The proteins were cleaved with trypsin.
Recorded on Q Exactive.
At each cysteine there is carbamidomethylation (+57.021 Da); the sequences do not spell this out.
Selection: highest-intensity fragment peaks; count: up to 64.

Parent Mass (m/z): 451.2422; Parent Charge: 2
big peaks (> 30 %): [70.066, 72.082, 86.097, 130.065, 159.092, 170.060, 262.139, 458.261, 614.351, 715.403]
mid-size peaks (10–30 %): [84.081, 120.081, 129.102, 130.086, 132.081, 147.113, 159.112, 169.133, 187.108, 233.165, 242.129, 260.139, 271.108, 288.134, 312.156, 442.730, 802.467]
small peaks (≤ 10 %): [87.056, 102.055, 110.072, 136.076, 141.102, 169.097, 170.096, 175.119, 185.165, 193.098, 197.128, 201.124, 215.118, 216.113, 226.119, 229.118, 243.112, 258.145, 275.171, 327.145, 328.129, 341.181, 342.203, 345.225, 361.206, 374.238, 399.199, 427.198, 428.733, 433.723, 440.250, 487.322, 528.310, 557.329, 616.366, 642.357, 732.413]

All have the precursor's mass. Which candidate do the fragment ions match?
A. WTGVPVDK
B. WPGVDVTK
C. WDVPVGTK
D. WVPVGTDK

Answer A: WTGVPVDK.

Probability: 0.99
Matched peaks: 147.113 -> y1; 262.139 -> y2; 361.206 -> y3; 458.261 -> y4; 557.329 -> y5; 614.351 -> y6; 715.403 -> y7; 288.134 -> b2; 129.102 -> y1-H2O; 130.086 -> y1-NH3; 440.250 -> y4-H2O; 327.145 -> b3-H2O; 260.139 -> a2; 442.730 -> precursor-NH3++; 169.133 -> int. VP-CO; 197.128 -> int. VP; 258.145 -> int. TGV; 312.156 -> int. PVD; 70.066 -> Imm-P; 72.082 -> Imm-V; 84.081 -> Imm-K-NH3; 159.092 -> Imm-W